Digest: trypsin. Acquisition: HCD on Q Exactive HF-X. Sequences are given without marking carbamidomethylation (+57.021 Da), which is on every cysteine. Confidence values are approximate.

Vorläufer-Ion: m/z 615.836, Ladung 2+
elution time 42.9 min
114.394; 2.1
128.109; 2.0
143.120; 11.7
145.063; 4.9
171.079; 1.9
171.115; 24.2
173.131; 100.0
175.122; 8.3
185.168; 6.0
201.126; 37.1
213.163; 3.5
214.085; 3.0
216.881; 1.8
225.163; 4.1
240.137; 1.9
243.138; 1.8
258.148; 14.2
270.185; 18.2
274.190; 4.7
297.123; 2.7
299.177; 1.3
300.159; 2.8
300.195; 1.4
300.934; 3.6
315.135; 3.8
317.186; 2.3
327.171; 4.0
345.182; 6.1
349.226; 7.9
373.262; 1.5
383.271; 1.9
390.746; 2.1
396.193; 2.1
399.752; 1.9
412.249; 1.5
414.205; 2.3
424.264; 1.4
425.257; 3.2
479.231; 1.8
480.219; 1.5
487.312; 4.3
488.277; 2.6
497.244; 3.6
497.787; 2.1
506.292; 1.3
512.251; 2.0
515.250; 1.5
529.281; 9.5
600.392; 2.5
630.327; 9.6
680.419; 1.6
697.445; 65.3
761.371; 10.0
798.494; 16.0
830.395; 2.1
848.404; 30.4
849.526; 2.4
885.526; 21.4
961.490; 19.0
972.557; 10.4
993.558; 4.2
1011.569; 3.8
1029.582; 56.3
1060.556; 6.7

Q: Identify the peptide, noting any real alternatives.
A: {"AVVLSMTPQER": 0.99}

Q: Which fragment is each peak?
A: a2 143.120, b2 171.115, y1 175.122, b3 270.185, int. VLS 300.195, int. TPQ 327.171, b4 383.271, y4-NH3 512.251, y4 529.281, y5 630.327, y6 761.371, y7-H2O 830.395, y7 848.404, y8 961.490, y9 1060.556
Further peaks fit a co-eluting peptide: SLGSSTPINVVR [z=2] - b2 201.126, b3 258.148, y2 274.190, b4 345.182, y3 373.262, y5 600.392, y6 697.445, y7 798.494, y8 885.526, y9 972.557, y10 1029.582